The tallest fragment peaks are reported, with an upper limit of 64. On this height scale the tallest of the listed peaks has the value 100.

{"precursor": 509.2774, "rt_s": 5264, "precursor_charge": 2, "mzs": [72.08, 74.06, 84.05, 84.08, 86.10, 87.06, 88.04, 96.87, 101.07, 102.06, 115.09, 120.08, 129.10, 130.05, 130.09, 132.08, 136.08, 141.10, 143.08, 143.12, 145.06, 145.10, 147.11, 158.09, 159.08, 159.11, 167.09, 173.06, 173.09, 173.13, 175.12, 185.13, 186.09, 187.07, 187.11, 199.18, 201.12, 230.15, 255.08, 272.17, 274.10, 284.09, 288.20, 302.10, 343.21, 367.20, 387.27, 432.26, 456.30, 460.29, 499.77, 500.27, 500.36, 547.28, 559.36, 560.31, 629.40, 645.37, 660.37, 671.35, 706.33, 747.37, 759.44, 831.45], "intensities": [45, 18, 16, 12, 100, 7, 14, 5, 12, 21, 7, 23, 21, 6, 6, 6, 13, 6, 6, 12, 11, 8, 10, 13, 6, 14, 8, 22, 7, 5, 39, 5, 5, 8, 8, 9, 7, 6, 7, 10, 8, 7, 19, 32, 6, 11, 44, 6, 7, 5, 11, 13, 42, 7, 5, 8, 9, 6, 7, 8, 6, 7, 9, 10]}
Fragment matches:
  175.12 y1 +R
  272.17 y2 +P
  343.21 y3 +A
  456.30 y4 +L
  831.45 y7 +M(ox)EV
  187.11 b2 +SV
  158.09 y1-NH3
  159.11 a2
  500.27 parent-H2O++
  72.08 imm V
  84.05 imm E-H2O
  86.10 imm L/I
  102.06 imm E
Putative peptide: SVM(ox)EVLAPR, very likely, 90%
Molecular formula: C43H76N12O14S; Calculated monoisotopic mass: 1016.5325 Da; Mass error: +7.6 ppm; Bonds covered: 5 of 8; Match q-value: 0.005; Measured neutral mass: 1016.540 Da; Order not fixed by the main ion series: S1-V2, M3-V5

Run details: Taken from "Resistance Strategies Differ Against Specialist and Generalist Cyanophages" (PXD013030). Sample details: organism: Synechococcus; treatment: cyanophage infection. Digested with trypsin. Instrument: Q Exactive; fragmentation: HCD.